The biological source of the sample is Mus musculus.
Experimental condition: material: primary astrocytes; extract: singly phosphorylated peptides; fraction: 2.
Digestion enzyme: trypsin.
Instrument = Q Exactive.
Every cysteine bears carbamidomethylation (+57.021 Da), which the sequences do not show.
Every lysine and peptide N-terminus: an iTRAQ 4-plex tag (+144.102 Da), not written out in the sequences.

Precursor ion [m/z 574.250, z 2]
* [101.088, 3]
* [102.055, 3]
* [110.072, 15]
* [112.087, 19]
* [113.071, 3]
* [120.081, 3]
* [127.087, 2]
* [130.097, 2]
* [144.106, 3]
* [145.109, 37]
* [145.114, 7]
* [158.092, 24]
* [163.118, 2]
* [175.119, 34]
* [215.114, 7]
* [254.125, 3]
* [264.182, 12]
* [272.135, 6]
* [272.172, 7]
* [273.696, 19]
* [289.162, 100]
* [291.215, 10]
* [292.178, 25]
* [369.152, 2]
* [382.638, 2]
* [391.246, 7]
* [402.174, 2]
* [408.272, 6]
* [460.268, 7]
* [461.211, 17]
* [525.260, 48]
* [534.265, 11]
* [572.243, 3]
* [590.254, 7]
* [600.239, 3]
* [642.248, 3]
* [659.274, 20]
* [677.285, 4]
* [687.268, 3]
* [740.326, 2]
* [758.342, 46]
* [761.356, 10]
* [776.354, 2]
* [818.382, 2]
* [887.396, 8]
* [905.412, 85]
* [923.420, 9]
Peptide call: FVS[Phospho]EGDGGR (0.99)
PTMs: phosphorylation on S3
Chemical formula: C42[13C]3H71N13[15N]O19P
Explained intensity: 67%
Protein's organism: Mus musculus
Assignments:
- 289.162: y3+
- 525.260: prec-H3PO4++
- 758.342: y8-H3PO4+
- 145.109: tag ion
- 175.119: y1+
- 292.178: b1+
- 158.092: y1-NH3+
- 659.274: y7-H3PO4+
- 112.087: imm(R-NH3)
- 461.211: y5+
- 264.182: a1+
- 761.356: b6-H3PO4+
- 391.246: b2+
- 590.254: y6+
- 460.268: b3-H3PO4+
- 215.114: y2-NH3+
- 272.135: y3-NH3+
- 572.243: y6-H2O+
- 102.055: imm(E)
- 120.081: imm(F)
- 818.382: b7-H3PO4+